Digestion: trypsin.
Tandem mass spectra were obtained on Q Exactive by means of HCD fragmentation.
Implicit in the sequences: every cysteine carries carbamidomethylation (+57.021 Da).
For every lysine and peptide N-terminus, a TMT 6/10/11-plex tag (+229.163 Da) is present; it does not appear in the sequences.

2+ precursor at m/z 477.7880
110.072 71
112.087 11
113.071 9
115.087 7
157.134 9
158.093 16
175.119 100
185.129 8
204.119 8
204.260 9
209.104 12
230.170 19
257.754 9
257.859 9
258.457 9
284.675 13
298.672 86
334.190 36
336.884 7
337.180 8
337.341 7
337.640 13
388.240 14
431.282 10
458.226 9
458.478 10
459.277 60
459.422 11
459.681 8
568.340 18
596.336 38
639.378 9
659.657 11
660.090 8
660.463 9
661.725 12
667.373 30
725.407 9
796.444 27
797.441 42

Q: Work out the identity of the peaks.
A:
110.07  H immonium
112.09  R-NH3 immonium
157.13  int AL-CO
158.09  y1-NH3
175.12  y1
185.13  int AL
209.10  int AH
230.17  whole tag
298.67  b4++
334.19  b5++
388.24  b2
431.28  a3
459.28  b3
568.34  a4
596.34  b4
639.38  a5
667.37  b5

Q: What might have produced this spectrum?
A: GTAHALR (95%)